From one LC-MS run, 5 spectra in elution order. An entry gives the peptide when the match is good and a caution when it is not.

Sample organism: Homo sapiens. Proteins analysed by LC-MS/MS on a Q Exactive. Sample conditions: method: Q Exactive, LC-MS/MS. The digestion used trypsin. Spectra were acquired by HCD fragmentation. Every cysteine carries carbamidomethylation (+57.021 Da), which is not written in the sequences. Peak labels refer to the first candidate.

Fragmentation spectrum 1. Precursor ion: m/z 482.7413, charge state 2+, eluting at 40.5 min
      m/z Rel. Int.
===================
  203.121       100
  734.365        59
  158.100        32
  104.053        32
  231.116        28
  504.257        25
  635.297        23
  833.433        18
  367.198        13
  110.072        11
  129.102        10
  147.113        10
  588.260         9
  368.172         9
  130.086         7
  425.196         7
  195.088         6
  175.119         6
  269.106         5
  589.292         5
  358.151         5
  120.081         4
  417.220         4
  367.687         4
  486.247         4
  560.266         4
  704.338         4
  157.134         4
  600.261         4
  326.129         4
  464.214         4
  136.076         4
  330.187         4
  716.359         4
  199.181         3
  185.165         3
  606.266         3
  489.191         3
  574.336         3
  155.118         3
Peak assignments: 147.11 -> y1 +K, 367.20 -> y3 +GY, 504.26 -> y4 +H, 635.30 -> y5 +M, 734.37 -> y6 +V, 367.69 -> y6++, 833.43 -> y7 +V, 417.22 -> y7++, 231.12 -> b2 +MV, 330.19 -> b3 +V, 129.10 -> y1-H2O, 130.09 -> y1-NH3, 486.25 -> y4-H2O, 203.12 -> a2, 195.09 -> internal HG, 269.11 -> internal MH, 326.13 -> internal MHG, 358.15 -> internal HGY, 425.20 -> internal VMHG, 489.19 -> internal MHGY, 104.05 -> immonium M, 110.07 -> immonium H, 136.08 -> immonium Y
Sequence: MVVMHGYK [99%]

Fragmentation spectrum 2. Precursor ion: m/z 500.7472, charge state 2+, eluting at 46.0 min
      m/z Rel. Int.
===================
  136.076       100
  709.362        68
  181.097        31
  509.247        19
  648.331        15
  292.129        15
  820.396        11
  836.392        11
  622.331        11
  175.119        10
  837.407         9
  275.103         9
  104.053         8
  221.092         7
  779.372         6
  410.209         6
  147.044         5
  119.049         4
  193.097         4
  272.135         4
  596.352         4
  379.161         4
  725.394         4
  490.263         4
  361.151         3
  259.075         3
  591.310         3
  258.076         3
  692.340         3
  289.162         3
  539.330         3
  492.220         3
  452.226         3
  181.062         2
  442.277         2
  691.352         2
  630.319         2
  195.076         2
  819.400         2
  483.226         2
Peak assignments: 175.12 -> y1 +R, 289.16 -> y2 +N, 452.23 -> y3 +Y, 509.25 -> y4 +G, 622.33 -> y5 +L, 709.36 -> y6 +S, 292.13 -> b2 +YQ, 379.16 -> b3 +S, 272.14 -> y2-NH3, 492.22 -> y4-NH3, 691.35 -> y6-H2O, 692.34 -> y6-NH3, 820.40 -> y7-NH3, 410.21 -> y7-H2O++, 275.10 -> b2-NH3, 361.15 -> b3-H2O, 193.10 -> internal GY-CO, 221.09 -> internal GY, 136.08 -> immonium Y
Sequence: YQSLGYNR [99%]
Apparently also in the isolation window: EM(ox)EGPPGLR, 2+, precursor 501.24. Ions: 442.28 -> y4, 539.33 -> y5, 596.35 -> y6, 725.39 -> y7

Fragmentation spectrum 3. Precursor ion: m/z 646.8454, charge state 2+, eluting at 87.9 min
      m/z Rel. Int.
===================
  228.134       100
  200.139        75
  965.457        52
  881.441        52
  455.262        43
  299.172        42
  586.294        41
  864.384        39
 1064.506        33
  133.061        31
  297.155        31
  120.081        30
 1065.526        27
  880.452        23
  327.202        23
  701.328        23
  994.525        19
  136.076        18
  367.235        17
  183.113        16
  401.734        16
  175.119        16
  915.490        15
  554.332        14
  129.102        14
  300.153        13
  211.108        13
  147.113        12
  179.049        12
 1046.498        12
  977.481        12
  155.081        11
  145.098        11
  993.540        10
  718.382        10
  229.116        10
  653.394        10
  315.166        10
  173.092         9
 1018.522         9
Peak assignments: 147.11 -> y1 +K, 718.38 -> y6, 881.44 -> y7 +Y, 994.53 -> y8 +I, 228.13 -> b2 +LN, 299.17 -> b3 +A, 129.10 -> y1-H2O, 211.11 -> b2-NH3, 200.14 -> a2, 136.08 -> immonium Y
Sequence: LNAIYQN(deam)NLTK [40%] or LNAIYQNN(deam)LTK [30%] or LNAIYQ(deam)NNLTK [25%]

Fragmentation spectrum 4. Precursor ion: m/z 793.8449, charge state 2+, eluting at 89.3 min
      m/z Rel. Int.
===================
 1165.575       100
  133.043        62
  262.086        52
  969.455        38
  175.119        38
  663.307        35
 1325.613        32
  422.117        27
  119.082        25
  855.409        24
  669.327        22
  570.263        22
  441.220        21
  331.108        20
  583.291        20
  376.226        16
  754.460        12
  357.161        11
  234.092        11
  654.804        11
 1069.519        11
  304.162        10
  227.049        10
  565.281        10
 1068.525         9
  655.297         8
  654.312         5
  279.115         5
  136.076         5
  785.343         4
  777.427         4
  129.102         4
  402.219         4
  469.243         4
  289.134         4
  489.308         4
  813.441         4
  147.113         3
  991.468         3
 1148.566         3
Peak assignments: 175.12 -> y1 +R, 304.16 -> y2 +E, 441.22 -> y3 +H, 570.26 -> y4 +E, 669.33 -> y5 +V, 855.41 -> y6 +W, 969.46 -> y7 +N, 1068.53 -> y8 +V, 1165.58 -> y9 +P, 583.29 -> y9++, 1325.61 -> y10 +C, 663.31 -> y10++, 262.09 -> b2 +TC, 422.12 -> b3 +C, 234.09 -> a2, 357.16 -> internal CPV, 133.04 -> immonium C(cam)
Sequence: TCCPVNWVEHER [99%]

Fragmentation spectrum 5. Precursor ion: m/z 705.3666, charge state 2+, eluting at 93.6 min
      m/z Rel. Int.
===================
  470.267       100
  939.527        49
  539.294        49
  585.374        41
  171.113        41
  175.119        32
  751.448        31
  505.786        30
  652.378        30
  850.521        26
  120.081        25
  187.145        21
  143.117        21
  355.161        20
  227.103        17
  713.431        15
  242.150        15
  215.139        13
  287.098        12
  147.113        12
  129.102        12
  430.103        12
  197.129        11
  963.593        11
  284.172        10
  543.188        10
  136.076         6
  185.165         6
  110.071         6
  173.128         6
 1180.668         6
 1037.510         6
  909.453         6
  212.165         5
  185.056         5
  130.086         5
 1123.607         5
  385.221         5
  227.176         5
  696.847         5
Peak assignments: 147.11 -> y1 +K, 284.17 -> y2 +H, 385.22 -> y3 +T, 539.29 -> y5 +PG, 652.38 -> y6 +L, 751.45 -> y7 +V, 850.52 -> y8 +V, 963.59 -> y9 +L, 1180.67 -> y11 +GC, 287.10 -> b3 +NN(deam)G, 129.10 -> y1-H2O, 130.09 -> y1-NH3, 430.10 -> b4-NH3, 543.19 -> b5-NH3, 696.85 -> precursor-NH3++, 110.07 -> immonium H
Sequence: NN(deam)GCLVVLPGTHK [95%]